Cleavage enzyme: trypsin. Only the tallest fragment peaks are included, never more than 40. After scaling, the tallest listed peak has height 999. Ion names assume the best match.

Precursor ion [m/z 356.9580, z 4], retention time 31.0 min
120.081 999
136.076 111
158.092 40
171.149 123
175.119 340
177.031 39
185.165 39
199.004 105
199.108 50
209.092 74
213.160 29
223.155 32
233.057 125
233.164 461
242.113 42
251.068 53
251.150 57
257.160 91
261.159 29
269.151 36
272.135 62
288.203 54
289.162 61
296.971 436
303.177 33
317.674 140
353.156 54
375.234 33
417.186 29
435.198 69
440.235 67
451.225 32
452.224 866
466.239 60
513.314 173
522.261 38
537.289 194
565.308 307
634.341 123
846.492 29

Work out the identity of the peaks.
y1: 175.119
y2: 303.177
y3: 440.235
y4: 537.289
y4 2+: 269.151
y5: 634.341
y5 2+: 317.674
y7: 846.492
b4: 466.239
y1-NH3: 158.092

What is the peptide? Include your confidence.
ISQHLVLPPHQR - 0.99

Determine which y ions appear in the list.
y1, y2, y3, y4, y5 and y7.

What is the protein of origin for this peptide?
Histone acetyltransferase type B catalytic subunit (PTSG_07782, F2UGB3, Salpingoeca rosetta), residues 292 to 303.